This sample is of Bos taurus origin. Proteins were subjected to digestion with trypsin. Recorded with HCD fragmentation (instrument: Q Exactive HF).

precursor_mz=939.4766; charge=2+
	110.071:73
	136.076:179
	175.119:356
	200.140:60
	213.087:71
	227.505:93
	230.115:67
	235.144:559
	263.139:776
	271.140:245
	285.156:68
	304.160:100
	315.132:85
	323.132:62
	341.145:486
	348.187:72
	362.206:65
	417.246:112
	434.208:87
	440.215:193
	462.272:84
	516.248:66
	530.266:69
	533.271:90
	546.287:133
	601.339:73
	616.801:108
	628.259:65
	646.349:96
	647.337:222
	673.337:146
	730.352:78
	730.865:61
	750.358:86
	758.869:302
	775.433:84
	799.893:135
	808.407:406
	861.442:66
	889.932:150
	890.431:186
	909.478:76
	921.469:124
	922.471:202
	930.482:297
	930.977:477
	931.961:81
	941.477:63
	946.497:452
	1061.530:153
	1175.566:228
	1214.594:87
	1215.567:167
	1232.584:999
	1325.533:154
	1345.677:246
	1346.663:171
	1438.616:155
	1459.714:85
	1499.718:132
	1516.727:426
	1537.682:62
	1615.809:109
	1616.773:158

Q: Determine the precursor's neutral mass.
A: 1876.939 Da, from (m/z − 1.00728) × 2.

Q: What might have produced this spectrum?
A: VYVGNLGNN(+0.98)GNKTELER
Reliability: almost certain, 99%

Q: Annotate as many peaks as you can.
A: 1232.584 [y11], 263.139 [b2], 235.144 [a2], 930.977 [prec-H2O(2+)+i], 946.497 [y8], 1516.727 [y14], 808.407 [y15(2+)], 175.119 [y1], 758.869 [y14(2+)], 930.482 [prec-H2O(2+)], 1345.677 [y12], 271.140 [internal VGN], 1175.566 [y10], 647.337 [y5], 890.431 [y16(2+)+i], 136.076 [imm Y], 1215.567 [y11-NH3], 1061.530 [y9], 889.932 [y16(2+)], 673.337 [y12(2+)], 799.893 [y15-NH3(2+)], 546.287 [y4], 1499.718 [y14-NH3], 417.246 [y3], 1615.809 [y15], 616.801 [y11(2+)], 304.160 [y2], 646.349 [b6], 533.271 [b5], 1214.594 [b12-NH3], 750.358 [y14-NH3(2+)], 1459.714 [y13], 775.433 [y6], 730.352 [y13(2+)], 285.156 [internal GNL], 516.248 [b5-NH3], 362.206 [b3]